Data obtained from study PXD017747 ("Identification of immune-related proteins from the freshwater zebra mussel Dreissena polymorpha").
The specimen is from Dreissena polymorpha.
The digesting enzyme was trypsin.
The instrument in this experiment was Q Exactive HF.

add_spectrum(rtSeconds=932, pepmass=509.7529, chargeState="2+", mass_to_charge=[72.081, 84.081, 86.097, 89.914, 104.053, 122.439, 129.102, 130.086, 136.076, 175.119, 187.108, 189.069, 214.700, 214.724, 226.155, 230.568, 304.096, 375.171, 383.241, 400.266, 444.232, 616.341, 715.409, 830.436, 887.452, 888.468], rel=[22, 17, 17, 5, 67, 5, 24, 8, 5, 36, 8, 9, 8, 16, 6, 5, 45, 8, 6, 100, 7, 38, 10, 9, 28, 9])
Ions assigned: 175.119 = y1; 400.266 = y3; 616.341 = y5; 715.409 = y6; 830.436 = y7; 887.452 = y8; 444.232 = y8²⁺; 189.069 = b2; 304.096 = b3; 383.241 = y3-NH3; 226.155 = internal PK; 72.081 = imm V; 84.081 = imm K-NH3; 104.053 = imm M
Sequence: MGDVTDPKR 99%
PTMs: none
Formula: C41H71N13O15S
Theoretical neutral mass: 1017.4913 Da
Share of listed intensity explained: 77%
Backbone bonds with an ion: 6 of 8
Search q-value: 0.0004
Precursor neutral mass: 1017.491 Da